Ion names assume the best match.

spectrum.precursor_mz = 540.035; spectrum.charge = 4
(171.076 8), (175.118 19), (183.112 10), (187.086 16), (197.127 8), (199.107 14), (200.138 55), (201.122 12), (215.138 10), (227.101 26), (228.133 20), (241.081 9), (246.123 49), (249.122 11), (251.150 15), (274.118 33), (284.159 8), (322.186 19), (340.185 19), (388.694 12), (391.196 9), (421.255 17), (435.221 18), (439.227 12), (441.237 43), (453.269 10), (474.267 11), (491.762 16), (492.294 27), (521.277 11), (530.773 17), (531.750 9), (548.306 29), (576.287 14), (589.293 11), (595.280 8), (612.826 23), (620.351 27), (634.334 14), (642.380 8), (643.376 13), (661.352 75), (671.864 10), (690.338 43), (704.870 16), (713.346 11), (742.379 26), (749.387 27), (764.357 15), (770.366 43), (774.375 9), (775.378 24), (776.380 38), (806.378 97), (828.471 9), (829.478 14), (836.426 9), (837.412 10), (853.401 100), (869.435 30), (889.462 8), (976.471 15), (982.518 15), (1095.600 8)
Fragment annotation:
| m/z | ion |
|---|---|
| 175.118 | y1 |
| 439.227 | y3 |
| 576.287 | y4 |
| 713.346 | y5 |
| 770.366 | y6 |
| 869.435 | y7 |
| 435.221 | y7²⁺ |
| 982.518 | y8 |
| 491.762 | y8²⁺ |
| 1095.600 | y9 |
| 548.306 | y9²⁺ |
| 612.826 | y10²⁺ |
| 661.352 | y11²⁺ |
| 441.237 | y11³⁺ |
| 704.870 | y12²⁺ |
| 251.150 | b2 |
| 322.186 | b3 |
| 421.255 | b4 |
| 492.294 | b5 |
| 620.351 | b6 |
| 749.387 | b7 |
| 836.426 | b8 |
| 340.185 | internal PEL |
| 453.269 | internal PELL |
Assignment: IHAVAQESPELLVGHHYTR
Confidence: 0.99
Modifications: none; Chemical formula: C96H149N29O28; Intensity explained: 40%; Backbone bonds with an ion: 16 of 18; Residues the ladder does not order: I1-H2, Y17-T18

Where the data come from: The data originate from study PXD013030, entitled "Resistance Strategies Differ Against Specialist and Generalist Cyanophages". Sample details: organism: Synechococcus; treatment: cyanophage infection. Digestion was done with trypsin. Fragmentation was carried out by HCD, with Q Exactive as the instrument.